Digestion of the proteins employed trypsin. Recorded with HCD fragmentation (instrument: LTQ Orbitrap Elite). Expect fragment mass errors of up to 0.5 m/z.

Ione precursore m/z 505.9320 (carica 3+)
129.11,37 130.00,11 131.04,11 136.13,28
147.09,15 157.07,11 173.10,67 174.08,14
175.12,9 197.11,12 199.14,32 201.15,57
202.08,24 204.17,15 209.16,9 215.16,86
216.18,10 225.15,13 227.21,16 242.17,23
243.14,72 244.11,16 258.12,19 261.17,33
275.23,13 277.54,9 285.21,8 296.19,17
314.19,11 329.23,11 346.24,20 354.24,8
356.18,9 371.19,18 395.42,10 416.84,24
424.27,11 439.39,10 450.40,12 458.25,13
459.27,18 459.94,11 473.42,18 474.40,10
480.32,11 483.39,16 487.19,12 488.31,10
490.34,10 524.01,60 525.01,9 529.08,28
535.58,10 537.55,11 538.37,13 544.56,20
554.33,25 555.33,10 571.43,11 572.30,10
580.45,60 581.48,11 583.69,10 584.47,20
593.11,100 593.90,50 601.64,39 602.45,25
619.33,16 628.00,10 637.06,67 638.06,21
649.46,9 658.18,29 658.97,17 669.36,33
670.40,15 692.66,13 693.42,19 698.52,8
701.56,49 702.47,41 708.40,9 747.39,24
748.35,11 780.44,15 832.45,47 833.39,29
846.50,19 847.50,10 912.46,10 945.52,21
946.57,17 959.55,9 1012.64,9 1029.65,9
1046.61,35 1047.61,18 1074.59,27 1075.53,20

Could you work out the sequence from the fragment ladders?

Given a precursor m/z of 505.9320 and a charge of 3+, the neutral mass equals 1514.774 Da.

y series | from C-terminus | start H2O + H+ (19.018):
y1 147.09: +128.07 = K/Q
y2 204.17: +57.08 = G
y3 275.23: +71.06 = A
y4 346.24: +71.01 = A
y5 483.39: +137.15 = H
y6 554.33: +70.94 = A
y7 669.36: +115.03 = D
y8 832.45: +163.09 = Y
y9 945.52: +113.07 = L/I
y10 1074.59: +129.07 = E
Remainder from the last y ion to MH+: 441.19 = a gap that this step does not resolve

Take a proton (1.007) as the start and read the b series from the N-terminus:
b2 201.15: +200.14 = a gap consistent with A + E, or C + P, or L/I + S, or T + V
b3 314.19: +113.04 = L/I
b5 571.43: +257.24 = a gap consistent with A + W, or E + K/Q, or R + T

Given the precursor mass, the b ion at 314.19 and the y ion at 1074.59 break bonds that are 128.01 apart: K/Q

Result: <gap 200.14>L(K/Q)ELYDAHAAG(K/Q), incomplete where a mass is shown. L = Leu or Ile.

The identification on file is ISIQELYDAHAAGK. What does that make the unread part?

- IS: calculated 200.116, observed 200.14
The whole peptide comes to 1514.773 Da, against 1514.774 measured.

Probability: 99%
Ions assigned: y1-H2O at 129.11 | Imm-Y at 136.13 | y1 at 147.09 | a2 at 173.10 | b2 at 201.15 | y2 at 204.17 | y3 at 275.23 | b3-H2O at 296.19 | b3 at 314.19 | y4-NH3 at 329.23 | y4 at 346.24 | y8^2 at 416.84 | b7^2 or b4-H2O at 424.27 | y9^2 at 473.42 | y5 at 483.39 | y6 at 554.33 | y6 13C at 555.33 | b5 at 571.43 | y11^2 at 601.64 | y7 at 669.36 | y7 13C at 670.40 | y8 at 832.45 | y8 13C at 833.39 | y9 at 945.52 | y10 at 1074.59 | y10 13C at 1075.53